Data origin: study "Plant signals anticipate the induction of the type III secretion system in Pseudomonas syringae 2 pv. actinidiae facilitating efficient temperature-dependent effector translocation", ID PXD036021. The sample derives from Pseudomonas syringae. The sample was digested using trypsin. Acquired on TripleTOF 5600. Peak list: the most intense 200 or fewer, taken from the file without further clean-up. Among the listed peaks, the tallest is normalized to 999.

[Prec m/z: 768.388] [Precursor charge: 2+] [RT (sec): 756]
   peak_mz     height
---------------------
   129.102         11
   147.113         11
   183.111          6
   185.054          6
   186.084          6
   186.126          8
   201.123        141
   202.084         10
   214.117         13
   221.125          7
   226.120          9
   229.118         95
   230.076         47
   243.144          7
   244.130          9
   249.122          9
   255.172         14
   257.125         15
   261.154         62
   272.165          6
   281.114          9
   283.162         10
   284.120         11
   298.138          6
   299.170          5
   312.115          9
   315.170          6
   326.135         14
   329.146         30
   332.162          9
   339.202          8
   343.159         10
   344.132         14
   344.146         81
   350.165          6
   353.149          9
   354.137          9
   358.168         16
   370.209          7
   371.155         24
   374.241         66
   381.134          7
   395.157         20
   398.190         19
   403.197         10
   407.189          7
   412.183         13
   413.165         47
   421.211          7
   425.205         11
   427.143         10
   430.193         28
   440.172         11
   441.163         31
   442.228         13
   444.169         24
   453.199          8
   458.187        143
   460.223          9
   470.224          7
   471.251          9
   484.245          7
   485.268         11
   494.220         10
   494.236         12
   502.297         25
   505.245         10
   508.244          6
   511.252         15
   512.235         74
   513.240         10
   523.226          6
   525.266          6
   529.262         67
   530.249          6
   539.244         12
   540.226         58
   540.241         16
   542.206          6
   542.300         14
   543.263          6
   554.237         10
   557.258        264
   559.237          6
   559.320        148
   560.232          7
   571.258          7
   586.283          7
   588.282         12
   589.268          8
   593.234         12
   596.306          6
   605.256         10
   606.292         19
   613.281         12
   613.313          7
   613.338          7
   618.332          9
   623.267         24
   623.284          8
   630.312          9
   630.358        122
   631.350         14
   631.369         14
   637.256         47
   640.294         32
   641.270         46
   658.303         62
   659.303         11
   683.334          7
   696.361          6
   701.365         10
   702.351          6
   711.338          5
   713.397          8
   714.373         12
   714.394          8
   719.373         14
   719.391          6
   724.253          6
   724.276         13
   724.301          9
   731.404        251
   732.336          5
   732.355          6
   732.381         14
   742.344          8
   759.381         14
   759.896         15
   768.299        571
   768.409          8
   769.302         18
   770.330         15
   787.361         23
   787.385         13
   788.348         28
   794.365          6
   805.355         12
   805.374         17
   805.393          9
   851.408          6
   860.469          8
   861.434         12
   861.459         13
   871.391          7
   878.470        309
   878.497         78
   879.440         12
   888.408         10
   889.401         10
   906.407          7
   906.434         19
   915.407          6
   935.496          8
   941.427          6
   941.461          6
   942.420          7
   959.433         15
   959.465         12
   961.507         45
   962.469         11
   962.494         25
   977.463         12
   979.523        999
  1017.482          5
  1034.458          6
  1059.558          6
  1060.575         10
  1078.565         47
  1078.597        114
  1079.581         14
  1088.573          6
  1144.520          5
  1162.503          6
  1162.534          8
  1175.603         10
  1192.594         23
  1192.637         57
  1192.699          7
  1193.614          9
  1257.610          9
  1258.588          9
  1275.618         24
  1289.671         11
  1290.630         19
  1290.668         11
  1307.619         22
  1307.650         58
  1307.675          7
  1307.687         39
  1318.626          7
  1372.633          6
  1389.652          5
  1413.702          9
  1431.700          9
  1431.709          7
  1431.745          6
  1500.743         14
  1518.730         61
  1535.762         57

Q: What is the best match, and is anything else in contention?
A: DLDNVTFTAGQLNK (confident, 99%)

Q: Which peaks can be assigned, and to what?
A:
147.113 → y1
261.154 → y2
374.241 → y3
502.297 → y4
559.320 → y5
630.358 → y6
731.404 → y7
878.470 → y8
979.523 → y9
1078.597 → y10
1192.637 → y11
1307.650 → y12
229.118 → b2
344.146 → b3
458.187 → b4
557.258 → b5
658.303 → b6
805.374 → b7
906.434 → b8
977.463 → b9
1162.534 → b11
1275.618 → b12
1389.652 → b13
129.102 → y1-H2O
243.144 → y2-H2O
244.130 → y2-NH3
485.268 → y4-NH3
542.300 → y5-NH3
613.338 → y6-NH3
713.397 → y7-H2O
714.373 → y7-NH3
860.469 → y8-H2O
861.434 → y8-NH3
961.507 → y9-H2O
962.494 → y9-NH3
1060.575 → y10-H2O
1175.603 → y11-NH3
1290.630 → y12-NH3
326.135 → b3-H2O
440.172 → b4-H2O
441.163 → b4-NH3
539.244 → b5-H2O
540.226 → b5-NH3
640.294 → b6-H2O
641.270 → b6-NH3
787.361 → b7-H2O
788.348 → b7-NH3
888.408 → b8-H2O
889.401 → b8-NH3
959.433 → b9-H2O
1144.520 → b11-H2O
1257.610 → b12-H2O
1258.588 → b12-NH3
1372.633 → b13-NH3
201.123 → a2
430.193 → a4
529.262 → a5
630.312 → a6
759.381 → precursor-H2O 2+
1535.762 → precursor
202.084 → int(DN-CO)
214.117 → int(NV)
230.076 → int(DN)
249.122 → int(TF)
257.125 → int(AGQ)
299.170 → int(GQL)
329.146 → int(DNV)
343.159 → int(LDN)
370.209 → int(AGQL)
421.211 → int(TFTA)
442.228 → int(LDNV)
659.303 → b6 iso1

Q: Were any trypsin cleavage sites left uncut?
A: Zero.

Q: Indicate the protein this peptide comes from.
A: Outer membrane porin, OprD family (SAMN05444505_105168, A0AB37ZLN0), residues 161 to 174; it is shared, with other genes numbering 3.

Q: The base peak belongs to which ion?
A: The peak at m/z 979.523 is y9: the last 9 residues (TFTAGQLNK), charge 1+.